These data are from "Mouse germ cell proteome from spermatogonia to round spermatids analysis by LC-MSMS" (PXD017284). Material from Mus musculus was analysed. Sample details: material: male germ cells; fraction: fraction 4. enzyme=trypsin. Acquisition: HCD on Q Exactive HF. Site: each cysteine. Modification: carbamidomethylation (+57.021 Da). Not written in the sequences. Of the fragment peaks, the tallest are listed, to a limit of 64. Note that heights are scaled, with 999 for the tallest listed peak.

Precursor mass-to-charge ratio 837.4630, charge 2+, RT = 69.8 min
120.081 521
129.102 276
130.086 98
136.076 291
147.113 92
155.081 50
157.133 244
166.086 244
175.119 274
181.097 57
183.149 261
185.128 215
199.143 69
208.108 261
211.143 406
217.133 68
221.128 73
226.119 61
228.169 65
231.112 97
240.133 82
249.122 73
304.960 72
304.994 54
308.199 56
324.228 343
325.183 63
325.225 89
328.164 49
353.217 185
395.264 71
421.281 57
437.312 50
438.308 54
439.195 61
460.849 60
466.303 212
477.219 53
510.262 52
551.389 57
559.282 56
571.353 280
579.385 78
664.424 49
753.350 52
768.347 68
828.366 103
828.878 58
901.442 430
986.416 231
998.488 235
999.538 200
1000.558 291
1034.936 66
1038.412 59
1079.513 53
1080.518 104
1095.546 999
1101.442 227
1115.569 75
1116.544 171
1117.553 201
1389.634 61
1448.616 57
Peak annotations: 147.113 y1 +K, 901.442 y9, 998.488 y10 +P, 1095.546 y11 +P, 240.133 b3 +AAP, 353.217 b4 +L, 466.303 b5 +L, 579.385 b6 +L, 129.102 y1-H2O, 130.086 y1-NH3, 325.225 a4, 438.308 a5, 551.389 a6, 324.228 int. PLL, 395.264 int. APLL, 421.281 int. LLPP, 437.312 int. PLLL
Putative peptide: AAPLLLPPPPAAMETGK, 0.90
Modified residues: none; Elemental formula: C77H128N18O21S; Monoisotopic mass: 1672.9222 Da; Matched intensity: 35%; Bonds covered: 7 of 16; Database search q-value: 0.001; Observed mass: 1672.911 Da; Stretches of unproven order: A1-P3, P9-G16